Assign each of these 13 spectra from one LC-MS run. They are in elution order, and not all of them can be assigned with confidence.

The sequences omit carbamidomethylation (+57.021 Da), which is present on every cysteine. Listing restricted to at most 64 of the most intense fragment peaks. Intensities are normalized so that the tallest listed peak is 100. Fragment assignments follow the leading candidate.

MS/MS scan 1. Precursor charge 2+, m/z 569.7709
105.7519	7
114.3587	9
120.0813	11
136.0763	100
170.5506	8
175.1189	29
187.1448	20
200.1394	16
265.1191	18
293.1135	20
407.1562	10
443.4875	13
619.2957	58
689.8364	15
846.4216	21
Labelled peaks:
- 175.1189: y1
- 619.2957: y6
- 846.4216: y8
- 293.1135: b2
- 407.1562: b3
- 265.1191: a2
- 136.0763: Imm-Y
Call: YENIAAMGNR
Confidence in the match: highly likely
Theoretical neutral mass: 1137.5237 Da
Bond coverage: 4 of 9

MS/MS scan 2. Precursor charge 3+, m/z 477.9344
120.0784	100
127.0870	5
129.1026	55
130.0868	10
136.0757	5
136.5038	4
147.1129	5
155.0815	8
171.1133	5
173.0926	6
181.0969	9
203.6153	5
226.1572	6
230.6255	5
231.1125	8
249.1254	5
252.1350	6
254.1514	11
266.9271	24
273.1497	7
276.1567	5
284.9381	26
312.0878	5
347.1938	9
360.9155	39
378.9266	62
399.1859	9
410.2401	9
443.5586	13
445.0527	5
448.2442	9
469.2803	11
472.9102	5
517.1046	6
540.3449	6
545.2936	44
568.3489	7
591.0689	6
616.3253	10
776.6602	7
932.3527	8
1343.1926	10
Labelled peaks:
- 147.1129: y1
- 276.1567: y2
- 347.1938: y3
- 448.2442: y4
- 545.2936: y5
- 273.1497: y5^2
- 616.3253: y6
- 469.2803: b5
- 568.3489: b6
- 129.1026: y1-H2O
- 130.0868: y1-NH3
- 254.1514: internal-GPV
- 399.1859: internal-PTAE
- 120.0784: Imm-F
Call: SKGPVVFTAPTAEK
Confidence in the match: almost certain
Theoretical neutral mass: 1430.7769 Da
Bond coverage: 8 of 13

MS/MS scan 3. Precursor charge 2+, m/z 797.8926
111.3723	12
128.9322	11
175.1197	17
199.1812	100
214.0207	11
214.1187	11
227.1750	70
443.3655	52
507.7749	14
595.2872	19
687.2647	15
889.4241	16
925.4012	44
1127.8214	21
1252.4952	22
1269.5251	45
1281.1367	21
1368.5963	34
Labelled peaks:
- 175.1197: y1
- 595.2872: y4
- 925.4012: y7
- 1269.5251: y10
- 1368.5963: y11
- 227.1750: b2
- 1252.4952: y10-NH3
- 199.1812: a2
- 214.1187: internal-VN
Call: ILVNTESNEYQER
Confidence in the match: highly likely
Theoretical neutral mass: 1593.7635 Da
Bond coverage: 5 of 12

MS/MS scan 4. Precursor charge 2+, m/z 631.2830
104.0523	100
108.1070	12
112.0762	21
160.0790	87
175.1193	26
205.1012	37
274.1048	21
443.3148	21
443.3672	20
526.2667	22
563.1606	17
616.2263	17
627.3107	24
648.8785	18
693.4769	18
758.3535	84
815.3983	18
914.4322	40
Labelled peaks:
- 175.1193: y1
- 526.2667: y4
- 627.3107: y5
- 758.3535: y6
- 914.4322: y8
- 205.1012: a2
- 274.1048: internal-TDG
- 104.0523: Imm-M
Call: MTDGVMTTSYR
Confidence in the match: almost certain
Theoretical neutral mass: 1260.5479 Da
Bond coverage: 5 of 10

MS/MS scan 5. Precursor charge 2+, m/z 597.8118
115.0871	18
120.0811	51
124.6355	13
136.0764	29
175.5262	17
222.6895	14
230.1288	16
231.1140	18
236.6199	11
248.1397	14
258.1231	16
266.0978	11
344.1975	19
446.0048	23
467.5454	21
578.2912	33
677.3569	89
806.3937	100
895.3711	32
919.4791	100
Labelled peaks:
- 578.2912: y5
- 677.3569: y6
- 806.3937: y7
- 919.4791: y8
- 258.1231: b2-H2O
- 248.1397: a2
- 120.0811: Imm-F
Call: QFIEVNTTSR
Confidence in the match: highly likely
Theoretical neutral mass: 1193.6041 Da
Bond coverage: 4 of 9

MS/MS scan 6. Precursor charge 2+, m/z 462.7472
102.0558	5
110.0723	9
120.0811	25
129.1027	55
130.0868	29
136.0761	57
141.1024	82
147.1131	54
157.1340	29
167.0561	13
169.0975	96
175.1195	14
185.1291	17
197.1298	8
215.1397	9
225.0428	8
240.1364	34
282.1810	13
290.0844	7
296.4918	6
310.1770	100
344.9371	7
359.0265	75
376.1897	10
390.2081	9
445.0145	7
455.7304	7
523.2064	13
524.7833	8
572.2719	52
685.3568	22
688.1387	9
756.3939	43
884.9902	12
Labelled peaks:
- 147.1131: y1
- 310.1770: y2
- 572.2719: y4
- 685.3568: y5
- 756.3939: y6
- 169.0975: b2
- 240.1364: b3
- 129.1027: y1-H2O
- 130.0868: y1-NH3
- 141.1024: a2
- 157.1340: internal-AI-CO
- 185.1291: internal-AI
- 282.1810: internal-PAI
- 376.1897: internal-IFD
- 120.0811: Imm-F
- 136.0761: Imm-Y
Call: APAIFDYK
Confidence in the match: almost certain
Theoretical neutral mass: 923.4753 Da
Bond coverage: 5 of 7

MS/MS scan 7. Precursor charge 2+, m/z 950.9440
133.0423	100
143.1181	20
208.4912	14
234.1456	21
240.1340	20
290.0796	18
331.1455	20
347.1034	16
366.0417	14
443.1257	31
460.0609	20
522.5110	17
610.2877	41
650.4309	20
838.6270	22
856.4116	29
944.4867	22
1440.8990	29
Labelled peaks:
- 234.1456: y2
- 610.2877: y5
- 856.4116: y7
- 331.1455: b3
- 143.1181: a2
- 347.1034: internal-CEG
- 133.0423: Imm-C(cam)
Call: GICEGPSSSAVFVFDNSK
Confidence in the match: about even

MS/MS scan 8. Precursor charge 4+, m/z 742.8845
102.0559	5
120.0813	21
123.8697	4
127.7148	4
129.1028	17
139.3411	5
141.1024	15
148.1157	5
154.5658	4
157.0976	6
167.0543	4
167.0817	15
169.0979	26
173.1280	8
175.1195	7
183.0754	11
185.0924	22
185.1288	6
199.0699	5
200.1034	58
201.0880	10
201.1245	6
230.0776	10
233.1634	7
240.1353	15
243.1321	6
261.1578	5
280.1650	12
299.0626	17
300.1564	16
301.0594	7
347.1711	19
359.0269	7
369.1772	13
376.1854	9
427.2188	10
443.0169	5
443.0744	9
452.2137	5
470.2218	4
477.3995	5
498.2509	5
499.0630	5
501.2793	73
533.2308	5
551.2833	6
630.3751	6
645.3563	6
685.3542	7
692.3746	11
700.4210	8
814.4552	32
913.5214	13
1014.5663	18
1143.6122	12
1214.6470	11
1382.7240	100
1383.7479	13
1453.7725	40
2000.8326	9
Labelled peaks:
- 175.1195: y1
- 501.2793: y5
- 700.4210: y7
- 814.4552: y8
- 913.5214: y9
- 1014.5663: y10
- 1143.6122: y11
- 1214.6470: y12
- 1382.7240: y14
- 1453.7725: y15
- 200.1034: b2
- 347.1711: b3
- 183.0754: b2-NH3
- 141.1024: internal-AP-CO
- 157.0976: internal-PS-CO
- 167.0817: internal-PS-H2O
- 169.0979: internal-AP
- 173.1280: internal-SL-CO
- 185.0924: internal-PS
- 185.1288: internal-AL
- 201.0880: internal-EA
- 201.1245: internal-SL
- 230.0776: internal-ND
- 233.1634: internal-FL-CO
- 240.1353: internal-APA
- 243.1321: internal-LE
- 261.1578: internal-FL
- 300.1564: internal-LDA
- 369.1772: internal-EAPA
- 376.1854: internal-FLD
- 427.2188: internal-PSLE
- 470.2218: internal-PAAET
- 102.0559: Imm-E
- 120.0813: Imm-F
Call: AQFLDALNDTPSLEAPAAETVNAKPSAAR
Confidence in the match: highly likely
Theoretical neutral mass: 2967.4938 Da
Bond coverage: 12 of 28

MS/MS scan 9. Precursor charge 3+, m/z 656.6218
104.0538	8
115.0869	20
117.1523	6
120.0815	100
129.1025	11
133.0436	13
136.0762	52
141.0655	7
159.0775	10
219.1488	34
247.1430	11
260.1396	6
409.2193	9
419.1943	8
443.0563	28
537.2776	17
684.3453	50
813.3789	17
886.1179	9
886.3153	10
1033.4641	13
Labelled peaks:
- 409.2193: y3
- 537.2776: y4
- 684.3453: y5
- 813.3789: y6
- 1033.4641: y8
- 247.1430: b2
- 419.1943: b4
- 260.1396: y4-H2O^2
- 219.1488: a2
- 120.0815: Imm-F
- 133.0436: Imm-C(cam)
- 136.0762: Imm-Y
Call: FVGDVCPCGYEFQFSR
Confidence in the match: highly likely
Theoretical neutral mass: 1966.8342 Da
Bond coverage: 7 of 15

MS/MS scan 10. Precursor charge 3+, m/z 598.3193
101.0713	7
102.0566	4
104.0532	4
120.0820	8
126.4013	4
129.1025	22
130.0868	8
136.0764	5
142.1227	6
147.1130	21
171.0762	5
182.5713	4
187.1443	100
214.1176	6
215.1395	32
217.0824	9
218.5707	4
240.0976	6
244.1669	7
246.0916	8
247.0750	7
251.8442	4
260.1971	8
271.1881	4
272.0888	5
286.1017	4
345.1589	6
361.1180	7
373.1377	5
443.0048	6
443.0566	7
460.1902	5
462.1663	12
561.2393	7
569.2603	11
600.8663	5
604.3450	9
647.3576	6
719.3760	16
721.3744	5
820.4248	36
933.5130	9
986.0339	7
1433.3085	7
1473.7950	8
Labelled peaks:
- 147.1130: y1
- 260.1971: y2
- 604.3450: y5
- 719.3760: y6
- 820.4248: y7
- 933.5130: y8
- 215.1395: b2
- 129.1025: y1-H2O
- 130.0868: y1-NH3
- 187.1443: a2
- 214.1176: internal-NV
- 217.0824: internal-TD
- 246.0916: internal-MN
- 247.0750: internal-DM
- 345.1589: internal-MNV
- 361.1180: internal-DMN
- 460.1902: internal-DMNV
- 462.1663: internal-TDMN
- 104.0532: Imm-M
Call: TLTDSSVGVITDMNVIK
Confidence in the match: highly likely
Theoretical neutral mass: 1791.9288 Da
Bond coverage: 7 of 16

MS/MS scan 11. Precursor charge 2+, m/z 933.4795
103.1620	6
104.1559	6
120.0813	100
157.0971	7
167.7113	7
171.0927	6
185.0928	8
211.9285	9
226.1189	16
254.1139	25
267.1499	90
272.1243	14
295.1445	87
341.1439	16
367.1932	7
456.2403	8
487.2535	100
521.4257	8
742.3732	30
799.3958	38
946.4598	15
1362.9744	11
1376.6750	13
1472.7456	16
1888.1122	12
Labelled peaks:
- 487.2535: y4
- 742.3732: y7
- 799.3958: y8
- 946.4598: y9
- 1472.7456: y15
- 295.1445: b2
- 267.1499: a2
- 157.0971: internal-PS-CO
- 185.0928: internal-PS
- 226.1189: internal-PQ
- 254.1139: internal-PSS-H2O
- 272.1243: internal-PSS
- 341.1439: internal-PQD
- 120.0813: Imm-F
Call: FFVPSSIAAFGPGTPQDK
Confidence in the match: highly likely
Theoretical neutral mass: 1864.9359 Da
Bond coverage: 6 of 17

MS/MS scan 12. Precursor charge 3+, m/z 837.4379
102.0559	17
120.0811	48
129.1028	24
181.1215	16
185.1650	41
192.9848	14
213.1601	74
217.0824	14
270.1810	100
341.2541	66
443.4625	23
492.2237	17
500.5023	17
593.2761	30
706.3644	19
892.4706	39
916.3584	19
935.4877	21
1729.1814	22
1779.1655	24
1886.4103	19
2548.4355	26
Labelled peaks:
- 492.2237: y4
- 593.2761: y5
- 706.3644: y6
- 892.4706: y8
- 213.1601: b2
- 270.1810: b3
- 129.1028: y1-H2O
- 185.1650: a2
- 217.0824: internal-SE
- 102.0559: Imm-E
- 120.0811: Imm-F
Call: LVGVPSTSGTASEITAFSVITDTEK
Confidence in the match: highly likely
Theoretical neutral mass: 2509.2799 Da
Bond coverage: 6 of 24

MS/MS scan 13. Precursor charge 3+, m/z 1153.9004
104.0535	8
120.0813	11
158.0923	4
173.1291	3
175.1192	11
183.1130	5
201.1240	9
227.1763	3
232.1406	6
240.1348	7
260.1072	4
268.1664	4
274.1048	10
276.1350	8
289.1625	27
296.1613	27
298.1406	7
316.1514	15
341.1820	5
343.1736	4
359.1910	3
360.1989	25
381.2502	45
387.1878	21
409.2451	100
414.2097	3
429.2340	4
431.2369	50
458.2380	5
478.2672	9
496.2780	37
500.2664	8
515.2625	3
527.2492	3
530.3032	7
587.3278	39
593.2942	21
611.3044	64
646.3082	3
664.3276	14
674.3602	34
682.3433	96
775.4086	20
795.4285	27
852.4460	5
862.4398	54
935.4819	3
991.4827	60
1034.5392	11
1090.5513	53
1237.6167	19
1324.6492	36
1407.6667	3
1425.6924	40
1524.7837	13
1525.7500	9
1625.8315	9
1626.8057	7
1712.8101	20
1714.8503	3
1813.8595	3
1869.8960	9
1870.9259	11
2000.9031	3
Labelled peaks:
- 175.1192: y1
- 232.1406: y2
- 289.1625: y3
- 360.1989: y4
- 431.2369: y5
- 530.3032: y6
- 587.3278: y7
- 674.3602: y8
- 775.4086: y9
- 862.4398: y10
- 991.4827: y11
- 1090.5513: y12
- 1237.6167: y13
- 1324.6492: y14
- 1425.6924: y15
- 1524.7837: y16
- 1625.8315: y17
- 1870.9259: y20
- 296.1613: b3
- 409.2451: b4
- 496.2780: b5
- 611.3044: b6
- 682.3433: b7
- 795.4285: b8
- 852.4460: b9
- 158.0923: y1-NH3
- 343.1736: y4-NH3
- 414.2097: y5-NH3
- 478.2672: b5-H2O
- 593.2942: b6-H2O
- 664.3276: b7-H2O
- 935.4819: b10-H2O
- 268.1664: a3
- 381.2502: a4
- 173.1291: internal-LS-CO
- 183.1130: internal-LS-H2O
- 201.1240: internal-LS
- 227.1763: internal-LL
- 260.1072: internal-GAM
- 274.1048: internal-SDA
- 276.1350: internal-FGA
- 298.1406: internal-LSD-H2O
- 316.1514: internal-LSD
- 387.1878: internal-LSDA
- 429.2340: internal-LLSD
- 104.0535: Imm-M
- 120.0813: Imm-F
Call: [-17.0265]-QALLSDAIGTVFGAMMGTSTVTSFVESTSGVAAGGR
Confidence in the match: almost certain
Theoretical neutral mass: 3458.6698 Da
Bond coverage: 25 of 35

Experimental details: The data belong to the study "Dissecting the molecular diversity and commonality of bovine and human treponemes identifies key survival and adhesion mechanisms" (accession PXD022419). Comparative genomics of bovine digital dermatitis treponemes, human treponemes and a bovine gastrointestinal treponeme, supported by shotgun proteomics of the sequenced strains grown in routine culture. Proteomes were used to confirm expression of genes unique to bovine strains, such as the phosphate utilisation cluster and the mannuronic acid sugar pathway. Recorded for this sample: material: cell pellet. Peptides were produced with trypsin as the protease. Spectra were acquired on Q Exactive.